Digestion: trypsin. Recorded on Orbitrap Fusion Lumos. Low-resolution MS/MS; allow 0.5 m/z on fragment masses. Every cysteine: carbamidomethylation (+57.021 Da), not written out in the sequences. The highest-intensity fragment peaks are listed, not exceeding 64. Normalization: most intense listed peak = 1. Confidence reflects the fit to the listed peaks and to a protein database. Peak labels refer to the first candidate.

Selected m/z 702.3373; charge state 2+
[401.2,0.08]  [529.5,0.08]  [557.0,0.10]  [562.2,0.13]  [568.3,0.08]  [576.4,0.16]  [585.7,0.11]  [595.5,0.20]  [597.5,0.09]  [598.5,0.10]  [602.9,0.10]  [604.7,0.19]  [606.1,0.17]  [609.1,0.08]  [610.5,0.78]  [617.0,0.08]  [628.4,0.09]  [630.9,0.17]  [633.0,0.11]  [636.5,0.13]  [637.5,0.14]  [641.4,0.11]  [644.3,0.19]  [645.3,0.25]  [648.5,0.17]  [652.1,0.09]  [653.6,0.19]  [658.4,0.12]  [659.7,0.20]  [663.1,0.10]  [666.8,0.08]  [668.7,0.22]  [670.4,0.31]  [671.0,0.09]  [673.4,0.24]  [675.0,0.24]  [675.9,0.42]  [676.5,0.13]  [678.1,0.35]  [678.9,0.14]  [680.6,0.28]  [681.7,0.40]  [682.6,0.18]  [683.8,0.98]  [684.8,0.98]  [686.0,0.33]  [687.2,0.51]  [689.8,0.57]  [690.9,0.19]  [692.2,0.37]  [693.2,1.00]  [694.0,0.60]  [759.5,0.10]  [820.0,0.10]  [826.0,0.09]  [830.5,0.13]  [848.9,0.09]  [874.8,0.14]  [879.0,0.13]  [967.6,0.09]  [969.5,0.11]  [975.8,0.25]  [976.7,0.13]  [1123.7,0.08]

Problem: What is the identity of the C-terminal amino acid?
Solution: The residue is arginine (R).

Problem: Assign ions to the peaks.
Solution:
y8 759.5
y11 2+ 557.0
b8 830.5
a4 401.2
b6 or y7 645.3
precursor-H2O 2+ 693.2

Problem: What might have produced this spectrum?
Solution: YAGHTDNAAASLGR, near certain

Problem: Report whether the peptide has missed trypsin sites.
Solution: Zero missed sites.

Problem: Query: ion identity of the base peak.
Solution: m/z 693.2 is due to precursor-H2O 2+, that is, the whole peptide after loss of water.